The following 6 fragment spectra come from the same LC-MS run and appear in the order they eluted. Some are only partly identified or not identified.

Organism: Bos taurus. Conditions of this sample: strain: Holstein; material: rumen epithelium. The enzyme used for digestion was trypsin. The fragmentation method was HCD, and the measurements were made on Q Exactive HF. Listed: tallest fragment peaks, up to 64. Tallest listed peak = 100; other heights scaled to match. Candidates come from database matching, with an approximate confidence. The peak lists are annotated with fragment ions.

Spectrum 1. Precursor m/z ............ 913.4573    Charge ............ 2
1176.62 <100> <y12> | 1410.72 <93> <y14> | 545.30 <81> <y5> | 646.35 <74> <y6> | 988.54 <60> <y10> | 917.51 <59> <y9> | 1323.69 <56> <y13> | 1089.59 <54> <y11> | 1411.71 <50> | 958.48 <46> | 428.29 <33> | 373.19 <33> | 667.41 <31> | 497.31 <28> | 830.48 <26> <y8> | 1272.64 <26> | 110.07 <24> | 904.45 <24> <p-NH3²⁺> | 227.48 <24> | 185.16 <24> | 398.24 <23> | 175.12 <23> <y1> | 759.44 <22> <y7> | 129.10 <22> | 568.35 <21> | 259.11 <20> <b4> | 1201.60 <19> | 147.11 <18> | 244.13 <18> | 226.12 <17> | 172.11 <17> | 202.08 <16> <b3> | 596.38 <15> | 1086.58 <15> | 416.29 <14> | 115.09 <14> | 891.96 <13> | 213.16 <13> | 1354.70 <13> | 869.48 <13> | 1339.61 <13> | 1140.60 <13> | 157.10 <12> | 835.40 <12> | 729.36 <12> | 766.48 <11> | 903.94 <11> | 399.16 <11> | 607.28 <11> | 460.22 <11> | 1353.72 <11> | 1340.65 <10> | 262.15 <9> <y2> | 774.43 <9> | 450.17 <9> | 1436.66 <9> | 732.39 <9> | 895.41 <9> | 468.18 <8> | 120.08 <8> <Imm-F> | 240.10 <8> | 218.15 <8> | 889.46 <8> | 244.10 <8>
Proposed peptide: SGGGRSFSTASAITPSVSR with an M+1 precursor
Assignment confidence: 99%

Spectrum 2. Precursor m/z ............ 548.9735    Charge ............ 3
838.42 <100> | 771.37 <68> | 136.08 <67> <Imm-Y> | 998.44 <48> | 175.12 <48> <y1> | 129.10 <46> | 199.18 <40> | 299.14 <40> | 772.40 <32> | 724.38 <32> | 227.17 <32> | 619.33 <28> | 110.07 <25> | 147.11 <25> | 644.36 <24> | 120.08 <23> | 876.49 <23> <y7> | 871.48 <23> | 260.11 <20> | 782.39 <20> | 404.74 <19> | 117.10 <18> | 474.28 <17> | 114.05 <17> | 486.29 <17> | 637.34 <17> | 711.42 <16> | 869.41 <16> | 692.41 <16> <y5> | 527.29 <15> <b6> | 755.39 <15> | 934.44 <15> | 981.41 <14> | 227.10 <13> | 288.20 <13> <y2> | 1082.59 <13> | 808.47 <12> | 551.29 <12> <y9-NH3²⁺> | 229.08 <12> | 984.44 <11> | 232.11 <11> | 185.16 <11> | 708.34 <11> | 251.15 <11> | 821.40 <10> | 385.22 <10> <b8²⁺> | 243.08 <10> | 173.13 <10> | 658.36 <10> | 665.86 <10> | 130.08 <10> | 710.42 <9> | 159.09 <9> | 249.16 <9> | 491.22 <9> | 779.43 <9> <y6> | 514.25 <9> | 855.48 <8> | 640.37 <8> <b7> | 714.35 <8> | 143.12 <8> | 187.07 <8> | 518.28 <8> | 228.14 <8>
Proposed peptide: KAAQGALQ(+0.98)PSLYQIR
Assignment confidence: 70%
Alternative assignments: KAAQGALQPSLYQIR with an M+1 precursor, 5%; anything else, 25%
The 1 Da shift has two readings: isotope or deamidation.

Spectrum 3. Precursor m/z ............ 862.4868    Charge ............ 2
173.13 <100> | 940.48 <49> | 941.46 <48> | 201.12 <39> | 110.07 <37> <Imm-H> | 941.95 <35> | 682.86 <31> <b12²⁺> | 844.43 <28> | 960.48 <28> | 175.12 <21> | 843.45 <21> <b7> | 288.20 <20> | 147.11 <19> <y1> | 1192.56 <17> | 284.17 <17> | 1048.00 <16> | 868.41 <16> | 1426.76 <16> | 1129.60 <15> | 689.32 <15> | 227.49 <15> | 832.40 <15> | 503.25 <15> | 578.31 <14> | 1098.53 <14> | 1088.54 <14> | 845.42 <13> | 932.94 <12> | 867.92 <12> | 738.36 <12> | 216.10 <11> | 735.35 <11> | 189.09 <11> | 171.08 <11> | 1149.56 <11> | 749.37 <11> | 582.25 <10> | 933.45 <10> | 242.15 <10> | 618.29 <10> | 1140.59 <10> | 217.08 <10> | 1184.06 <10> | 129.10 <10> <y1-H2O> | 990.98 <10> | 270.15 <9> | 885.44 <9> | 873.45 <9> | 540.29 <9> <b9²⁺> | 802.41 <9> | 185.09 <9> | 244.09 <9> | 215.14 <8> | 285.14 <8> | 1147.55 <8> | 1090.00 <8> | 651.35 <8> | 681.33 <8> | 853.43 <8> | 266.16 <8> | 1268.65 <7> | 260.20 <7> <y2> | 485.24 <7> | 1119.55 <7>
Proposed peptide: NIDHHILHVAVDVIK with an M+1 precursor
Assignment confidence: 45%
Alternative assignments: anything else, 55%

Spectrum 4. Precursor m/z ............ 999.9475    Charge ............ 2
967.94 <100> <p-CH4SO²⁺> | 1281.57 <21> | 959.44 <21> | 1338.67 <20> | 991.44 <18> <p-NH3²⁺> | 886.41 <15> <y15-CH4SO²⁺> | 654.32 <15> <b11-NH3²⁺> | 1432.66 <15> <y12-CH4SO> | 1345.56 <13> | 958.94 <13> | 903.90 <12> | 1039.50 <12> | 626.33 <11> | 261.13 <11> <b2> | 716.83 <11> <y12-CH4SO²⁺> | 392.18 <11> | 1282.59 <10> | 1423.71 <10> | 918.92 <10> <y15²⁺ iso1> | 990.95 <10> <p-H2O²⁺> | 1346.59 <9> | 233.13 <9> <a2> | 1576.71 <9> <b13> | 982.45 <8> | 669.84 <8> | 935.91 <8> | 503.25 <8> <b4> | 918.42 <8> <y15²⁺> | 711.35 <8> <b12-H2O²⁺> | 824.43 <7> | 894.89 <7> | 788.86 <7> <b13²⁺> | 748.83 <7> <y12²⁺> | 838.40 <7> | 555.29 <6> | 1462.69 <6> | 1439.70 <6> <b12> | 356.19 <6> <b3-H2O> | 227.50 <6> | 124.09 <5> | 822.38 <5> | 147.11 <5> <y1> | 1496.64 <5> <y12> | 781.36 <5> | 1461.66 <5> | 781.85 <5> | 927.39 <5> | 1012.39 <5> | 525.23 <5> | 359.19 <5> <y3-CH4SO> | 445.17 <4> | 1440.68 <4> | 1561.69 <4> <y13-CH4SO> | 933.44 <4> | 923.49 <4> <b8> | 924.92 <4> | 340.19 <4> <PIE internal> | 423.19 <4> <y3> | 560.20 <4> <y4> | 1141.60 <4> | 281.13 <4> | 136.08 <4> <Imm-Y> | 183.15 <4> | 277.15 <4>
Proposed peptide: YPIEHGIITNWDDM(+15.99)EK, carrying a sodium ion in place of a proton (+21.982 Da) at an undetermined site
Assignment confidence: 40%
Alternative assignments: anything else, 60%

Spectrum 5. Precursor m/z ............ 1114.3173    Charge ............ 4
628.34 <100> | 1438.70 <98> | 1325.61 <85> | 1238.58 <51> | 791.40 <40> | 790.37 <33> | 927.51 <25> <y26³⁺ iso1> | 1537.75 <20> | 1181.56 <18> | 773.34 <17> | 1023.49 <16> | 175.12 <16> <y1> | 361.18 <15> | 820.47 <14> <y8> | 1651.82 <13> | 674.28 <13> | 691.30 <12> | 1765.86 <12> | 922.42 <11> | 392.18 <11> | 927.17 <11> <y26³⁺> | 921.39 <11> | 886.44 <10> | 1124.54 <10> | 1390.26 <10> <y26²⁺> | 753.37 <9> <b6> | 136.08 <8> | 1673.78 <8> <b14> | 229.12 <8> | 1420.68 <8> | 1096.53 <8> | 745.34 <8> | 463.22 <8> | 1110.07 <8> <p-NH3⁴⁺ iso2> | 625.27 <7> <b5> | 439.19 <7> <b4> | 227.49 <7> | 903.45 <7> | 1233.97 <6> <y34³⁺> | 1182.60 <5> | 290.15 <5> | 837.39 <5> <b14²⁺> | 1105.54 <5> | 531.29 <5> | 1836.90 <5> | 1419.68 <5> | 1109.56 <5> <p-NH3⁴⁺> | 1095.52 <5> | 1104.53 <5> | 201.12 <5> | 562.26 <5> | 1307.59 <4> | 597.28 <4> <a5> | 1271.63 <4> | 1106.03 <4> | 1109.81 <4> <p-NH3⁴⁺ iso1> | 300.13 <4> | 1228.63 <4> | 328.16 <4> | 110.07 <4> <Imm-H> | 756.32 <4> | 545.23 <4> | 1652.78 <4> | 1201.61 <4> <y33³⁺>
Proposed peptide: ETAHWKPPPWNDVDPPKDTLVSNLTLNFGPQHPAAHGVLR with an M+2 precursor
Assignment confidence: 40%
Alternative assignments: ETAHWKPPPWNDVDPPKDTLVSN(+0.98)LTLNFGPQHPAAHGVLR with an M+1 precursor, 10%; ETAHWKPPPWNDVDPPKDTLVSNLTLN(+0.98)FGPQHPAAHGVLR with an M+1 precursor, 5%; anything else, 45%
The 1 Da shift has two readings: isotope or deamidation.

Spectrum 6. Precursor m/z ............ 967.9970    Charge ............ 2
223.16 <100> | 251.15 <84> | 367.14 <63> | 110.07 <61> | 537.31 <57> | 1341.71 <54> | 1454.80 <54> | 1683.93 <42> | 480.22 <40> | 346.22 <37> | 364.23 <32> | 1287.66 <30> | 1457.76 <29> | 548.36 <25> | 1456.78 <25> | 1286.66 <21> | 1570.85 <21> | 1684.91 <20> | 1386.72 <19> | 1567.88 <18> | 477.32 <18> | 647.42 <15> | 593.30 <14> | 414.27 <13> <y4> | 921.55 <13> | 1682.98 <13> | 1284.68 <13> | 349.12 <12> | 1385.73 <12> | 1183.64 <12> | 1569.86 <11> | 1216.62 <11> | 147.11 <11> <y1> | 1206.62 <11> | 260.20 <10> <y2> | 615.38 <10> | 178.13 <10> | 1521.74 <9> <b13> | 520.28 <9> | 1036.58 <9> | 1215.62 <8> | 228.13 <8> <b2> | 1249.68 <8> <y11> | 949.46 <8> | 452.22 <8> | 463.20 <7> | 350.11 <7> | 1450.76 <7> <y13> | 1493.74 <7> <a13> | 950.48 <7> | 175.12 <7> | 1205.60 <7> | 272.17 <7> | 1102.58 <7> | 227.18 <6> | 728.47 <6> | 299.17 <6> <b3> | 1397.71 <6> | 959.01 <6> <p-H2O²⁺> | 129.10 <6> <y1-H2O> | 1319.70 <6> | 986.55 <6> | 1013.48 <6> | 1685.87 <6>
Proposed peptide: INAWNSPTLPIYEPGLK with a sodium ion in place of a proton (+21.982 Da) (unlocalised)
Assignment confidence: 40%
Alternative assignments: anything else, 60%